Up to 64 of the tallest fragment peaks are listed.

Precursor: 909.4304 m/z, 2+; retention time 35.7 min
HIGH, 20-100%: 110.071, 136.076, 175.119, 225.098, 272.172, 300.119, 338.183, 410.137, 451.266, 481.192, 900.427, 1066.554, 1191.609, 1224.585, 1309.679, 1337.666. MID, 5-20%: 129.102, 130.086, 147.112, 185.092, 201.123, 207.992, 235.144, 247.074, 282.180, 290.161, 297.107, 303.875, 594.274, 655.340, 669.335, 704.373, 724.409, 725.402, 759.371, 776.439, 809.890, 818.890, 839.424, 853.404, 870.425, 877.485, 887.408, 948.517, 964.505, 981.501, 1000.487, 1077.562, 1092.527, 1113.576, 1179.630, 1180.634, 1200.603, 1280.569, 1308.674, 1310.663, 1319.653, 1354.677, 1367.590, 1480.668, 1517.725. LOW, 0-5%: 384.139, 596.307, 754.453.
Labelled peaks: 481.192 y4; 1337.666 b12; 110.071 imm(H); 225.098 b2; 136.076 imm(Y); 300.119 PSD internal; 1309.679 a12; 900.427 parent-H2O++; 1224.585 b11; 451.266 b4; 338.183 b3; 1319.653 b12-H2O; 853.404 b8; 818.890 b15++; 185.092 PS internal; 1367.590 y12; 201.123 SL internal; 297.107 y2; 669.335 b12++; 1280.569 y11; 594.274 y5; 1480.668 y13; 809.890 b15-H2O++; 981.501 b9; 1092.527 b10-H2O; 384.139 y3
Interpretation: HSLLSGEEKENLPSDY (confidence 0.99)
Elemental formula: C78H120N20O30; Precursor mass error: -0.9 ppm; Matched intensity: 58%; Bonds covered: 11 of 15; Protein: Myomesin-1 (MYOM1, P52179); Organism: Homo sapiens; Neutral mass: 1816.846 Da; Termini: one end was not made by the enzyme

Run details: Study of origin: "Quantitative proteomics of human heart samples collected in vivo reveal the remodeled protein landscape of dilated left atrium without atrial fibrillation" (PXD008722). The sample was obtained from Homo sapiens. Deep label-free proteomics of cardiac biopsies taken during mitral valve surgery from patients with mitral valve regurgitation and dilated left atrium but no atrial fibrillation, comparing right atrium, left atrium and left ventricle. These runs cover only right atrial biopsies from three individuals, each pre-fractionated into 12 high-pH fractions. Sample conditions: material: right atrium biopsy; clinical group: mitral valve regurgitation; fraction: 4. The digestion used trypsin. The spectra come from Q Exactive, and fragmentation was by HCD.